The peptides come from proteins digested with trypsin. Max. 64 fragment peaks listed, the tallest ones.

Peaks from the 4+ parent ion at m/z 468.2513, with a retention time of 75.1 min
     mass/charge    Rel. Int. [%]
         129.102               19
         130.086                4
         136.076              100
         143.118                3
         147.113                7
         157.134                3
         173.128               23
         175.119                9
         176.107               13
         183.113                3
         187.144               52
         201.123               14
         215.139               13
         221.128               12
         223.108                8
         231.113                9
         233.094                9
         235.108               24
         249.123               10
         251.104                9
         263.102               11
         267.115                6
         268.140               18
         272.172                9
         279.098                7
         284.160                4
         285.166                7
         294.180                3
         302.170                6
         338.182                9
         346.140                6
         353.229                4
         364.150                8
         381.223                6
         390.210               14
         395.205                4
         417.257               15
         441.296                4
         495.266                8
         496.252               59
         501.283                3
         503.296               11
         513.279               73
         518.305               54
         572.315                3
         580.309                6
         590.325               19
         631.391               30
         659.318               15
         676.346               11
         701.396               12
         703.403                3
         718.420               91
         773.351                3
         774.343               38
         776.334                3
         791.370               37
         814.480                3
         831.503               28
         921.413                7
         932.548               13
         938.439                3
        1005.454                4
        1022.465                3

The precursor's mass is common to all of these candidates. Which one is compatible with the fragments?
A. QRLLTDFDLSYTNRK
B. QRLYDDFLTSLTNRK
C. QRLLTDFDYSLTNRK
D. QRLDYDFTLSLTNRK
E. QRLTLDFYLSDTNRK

QRLDYDFTLSLTNRK, listed as D. For the b and y ions, the match counts are 5 for A, 10 for B, 7 for C, 12 for D and 4 for E.

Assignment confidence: 99%
Fragment matches:
m/z 129.102: y1-18
m/z 130.086: y1-17
m/z 136.076: imm Y
m/z 147.113: y1
m/z 173.128: internal LS-28
m/z 183.113: internal LS-18
m/z 187.144: internal TL-28
m/z 201.123: internal LS
m/z 215.139: internal TL
m/z 221.128: internal FT-28
m/z 231.113: internal FT-18
m/z 235.108: internal DF-28
m/z 249.123: internal FT
m/z 251.104: internal DY-28
m/z 263.102: internal DF
m/z 268.140: b2-17
m/z 279.098: internal DY
m/z 284.160: internal TLS-18
m/z 285.166: b2
m/z 302.170: internal TLS
m/z 346.140: internal DFT-18
m/z 364.150: internal DFT
m/z 381.223: b3-17
m/z 417.257: y3
m/z 495.266: b4-18
m/z 496.252: b4-17
m/z 501.283: y4-17
m/z 513.279: b4
m/z 518.305: y4
m/z 631.391: y5
m/z 659.318: b5-17
m/z 676.346: b5
m/z 701.396: y6-17
m/z 718.420: y6
m/z 773.351: b6-18
m/z 774.343: b6-17
m/z 791.370: b6
m/z 814.480: y7-17
m/z 831.503: y7
m/z 921.413: b7-17
m/z 932.548: y8
m/z 938.439: b7
m/z 1022.465: b8-17